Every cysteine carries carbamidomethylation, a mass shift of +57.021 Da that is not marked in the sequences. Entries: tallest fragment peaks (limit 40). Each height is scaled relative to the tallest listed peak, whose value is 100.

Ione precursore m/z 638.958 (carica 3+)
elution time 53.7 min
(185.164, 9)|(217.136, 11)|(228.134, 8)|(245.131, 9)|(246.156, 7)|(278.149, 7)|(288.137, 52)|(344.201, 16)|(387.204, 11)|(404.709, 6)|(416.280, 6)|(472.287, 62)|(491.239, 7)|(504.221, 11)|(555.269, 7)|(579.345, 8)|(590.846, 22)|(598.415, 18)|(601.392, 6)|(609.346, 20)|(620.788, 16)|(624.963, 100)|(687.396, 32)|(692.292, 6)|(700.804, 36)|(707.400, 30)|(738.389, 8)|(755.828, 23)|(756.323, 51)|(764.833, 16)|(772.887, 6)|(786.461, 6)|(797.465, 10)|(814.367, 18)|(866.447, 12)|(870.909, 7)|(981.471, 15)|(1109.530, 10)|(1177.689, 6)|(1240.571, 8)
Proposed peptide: (carb)-MLVQCMQDQEHPSIR (secure, 99%)
Mods: carbamylation on the N-terminus
Monoisotopic mass: 1913.8546 Da
Source protein: Importin-5 (IPO5, O00410)
Organism: Homo sapiens
Labelled peaks: 472.287 y(4), 609.346 y(5), 738.389 y(6), 866.447 y(7), 981.471 y(8), 491.239 y(8)^2, 1109.530 y(9), 555.269 y(9)^2, 1240.571 y(10), 620.788 y(10)^2, 700.804 y(11)^2, 764.833 y(12)^2, 814.367 y(13)^2, 870.909 y(14)^2, 288.137 b(2), 387.204 b(3), 228.134 y(4)-17^2, 692.292 y(11)-17^2, 755.828 y(12)-18^2, 756.323 y(12)-17^2

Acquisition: The material is from Homo sapiens. Sample conditions: strain: BT-474; material: cultured breast cancer cells; extract: full proteome, hydrophilic strong anion exchange fractionation; fraction: 9. Proteins were digested with trypsin. The technique used to fragment the peptides was HCD.